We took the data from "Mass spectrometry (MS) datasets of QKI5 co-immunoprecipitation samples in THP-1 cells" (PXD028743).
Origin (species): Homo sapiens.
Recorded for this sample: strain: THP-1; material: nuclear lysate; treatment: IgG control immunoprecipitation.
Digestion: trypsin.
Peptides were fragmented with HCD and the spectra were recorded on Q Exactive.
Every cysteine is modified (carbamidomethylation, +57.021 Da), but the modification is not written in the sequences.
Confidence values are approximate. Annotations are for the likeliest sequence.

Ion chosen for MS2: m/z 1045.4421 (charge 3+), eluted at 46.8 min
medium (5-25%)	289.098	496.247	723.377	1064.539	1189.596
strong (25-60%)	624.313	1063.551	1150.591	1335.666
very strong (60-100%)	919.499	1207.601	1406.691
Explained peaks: [(496.247, "y4"), (624.313, "y5 +Q"), (723.377, "y6 +V"), (919.499, "y8 +PV"), (1063.551, "y10 +GS"), (1150.591, "y11 +S"), (1207.601, "y12 +G"), (1335.666, "y13 +Q"), (1406.691, "y14 +A"), (1189.596, "y12-H2O"), (289.098, "CQ internal")]
Call: SDEYNSHDEYTCQVAQGSGSPVVQSFSR
Estimated confidence: 90%
Lower-ranked matches: -
Chemical formula: C130H192N38O51S
Monoisotopic mass: 3133.3319 Da
Precursor mass error: -8.8 ppm
Cleavages seen: 9 of 27
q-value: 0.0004
Residues whose order the peaks leave open: S1-V14, G19-S20, P21-V22, S25-R28